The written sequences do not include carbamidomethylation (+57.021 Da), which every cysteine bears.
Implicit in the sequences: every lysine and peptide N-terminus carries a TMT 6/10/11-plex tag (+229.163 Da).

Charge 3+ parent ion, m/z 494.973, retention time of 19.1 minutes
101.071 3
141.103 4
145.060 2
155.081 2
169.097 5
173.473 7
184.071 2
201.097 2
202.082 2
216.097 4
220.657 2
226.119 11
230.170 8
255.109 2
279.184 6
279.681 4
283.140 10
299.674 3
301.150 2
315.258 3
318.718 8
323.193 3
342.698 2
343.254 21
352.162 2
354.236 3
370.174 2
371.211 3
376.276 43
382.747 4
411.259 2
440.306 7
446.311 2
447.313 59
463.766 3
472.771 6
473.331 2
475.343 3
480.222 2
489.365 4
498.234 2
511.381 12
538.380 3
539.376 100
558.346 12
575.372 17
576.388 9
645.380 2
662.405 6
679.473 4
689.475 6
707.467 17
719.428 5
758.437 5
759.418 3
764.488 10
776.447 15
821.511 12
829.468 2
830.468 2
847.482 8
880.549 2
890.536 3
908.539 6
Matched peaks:
376.276	y1 +K
447.313	y2 +A
575.372	y3 +Q
662.405	y4 +S
719.428	y5 +G
776.447	y6 +G
847.482	y7 +A
472.771	y8²⁺ +P
343.254	b1 +L
440.306	b2 +P
539.376	b3 +V
707.467	b5 +PA
764.488	b6 +G
821.511	b7 +G
908.539	b8 +S
558.346	y3-NH3
645.380	y4-NH3
323.193	y4-NH3²⁺
758.437	y6-H2O
759.418	y6-NH3
829.468	y7-H2O
463.766	y8-H2O²⁺
890.536	b8-H2O
315.258	a1
511.381	a3
679.473	a5
880.549	a8
141.103	internal PA-CO
145.060	internal GS
169.097	internal PA
184.071	internal GGS-H2O
202.082	internal GGS
216.097	internal SQ
226.119	internal PAG
283.140	internal PAGG
370.174	internal PAGGS
498.234	internal PAGGSQ
101.071	immonium Q
230.170	cleaved tag
830.468	y7-H2O M+1
Rank 1: LPVPAGGSQAK
Posterior probability: 99%
Modified residues: only the fixed ones
Bond coverage: 10 of 10
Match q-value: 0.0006
Protein: Uncharacterized protein (CHLRE_02g102050v5, A0A2K3E2D1)
Species: Chlamydomonas reinhardtii
Neutral mass: 1481.897 Da
Peptide ends: one end was not made by the enzyme
Stretches of unproven order: none

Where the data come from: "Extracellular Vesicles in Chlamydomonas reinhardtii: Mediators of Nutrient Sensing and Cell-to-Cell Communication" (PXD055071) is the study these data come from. Taxonomy: Chlamydomonas reinhardtii. Cells grown in TAP or nitrogen-free TAP under continuous light at 25 °C; extracellular vesicles isolated from culture medium and proteins analysed by LC-MS/MS on an Orbitrap Fusion. Protein cleavage by trypsin. Peptides were fragmented with HCD and the spectra were recorded on Orbitrap Fusion.